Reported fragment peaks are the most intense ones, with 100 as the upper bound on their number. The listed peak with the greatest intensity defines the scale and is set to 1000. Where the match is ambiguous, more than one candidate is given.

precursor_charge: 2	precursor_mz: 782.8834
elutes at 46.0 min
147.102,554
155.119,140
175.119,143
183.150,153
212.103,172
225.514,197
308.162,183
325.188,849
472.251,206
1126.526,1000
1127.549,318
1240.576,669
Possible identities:
1) NPINPIDVDDSHTK [0.90]
Mods: none | Mass error: -0.4 ppm | Bonds covered: 4 of 13 | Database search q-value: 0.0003 | From protein: spermidine synthase (LOC101263807, A0A3Q7G1W5) | Location: 264-277 | Taxon: Solanum lycopersicum | Residues the ladder does not order: N1-P2, P5-D10, S11-K14
Fragment annotation:
mz,ion
212.103,b2
308.162,b3-NH3
325.188,b3
472.251,y4
1126.526,y10
1240.576,y11

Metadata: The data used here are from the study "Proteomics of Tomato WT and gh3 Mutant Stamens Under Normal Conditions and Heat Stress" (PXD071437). The sample originates from Solanum lycopersicum. The sample: strain: Micro-Tom; material: stamens from 10 mm floral buds. Proteins were subjected to digestion with trypsin. Instrument of acquisition: Q Exactive.